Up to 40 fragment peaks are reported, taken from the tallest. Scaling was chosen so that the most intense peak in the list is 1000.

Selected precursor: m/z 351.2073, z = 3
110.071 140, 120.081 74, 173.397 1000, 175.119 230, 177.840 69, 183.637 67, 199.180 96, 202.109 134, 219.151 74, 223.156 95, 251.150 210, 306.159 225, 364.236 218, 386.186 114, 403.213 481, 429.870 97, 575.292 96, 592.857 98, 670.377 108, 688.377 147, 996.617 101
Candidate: LIHLATPMR
Match probability: 0.99
Also possible: none in contention
Modified residues: none
Elemental formula: C47H82N14O11S
Calculated monoisotopic mass: 1050.6008 Da
Precursor mass error: -0.7 ppm
Share of listed intensity explained: 59%
Backbone bonds with an ion: 5 of 8
Protein: Salicylate biosynthesis isochorismate synthase (pchA, A0A0D8FUA3)
Protein's organism: Ferrimicrobium acidiphilum
Observed mass: 1050.600 Da
Order not fixed by the main ion series: L1-H3, A5-T6
Annotation: y3 = 403.213 | y1 = 175.119 | y2 = 306.159 | b3 = 364.236 | internal-IH = 251.150 | y6 = 688.377 | imm. H = 110.071 | y3++ = 202.109 | y3-NH3 = 386.186 | y6-H2O = 670.377 | a2 = 199.180 | y5 = 575.292 | internal-IH-CO = 223.156

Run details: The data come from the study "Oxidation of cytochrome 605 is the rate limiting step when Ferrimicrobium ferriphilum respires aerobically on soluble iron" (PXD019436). The sample was obtained from Ferrimicrobium acidiphilum DSM 19497. The sample: run type: fraction series; strain: DSM 19497; material: cells; fraction: basic reverse phase fraction 03. The digestion used trypsin. Mass spectrometer Orbitrap Fusion, fragmentation HCD.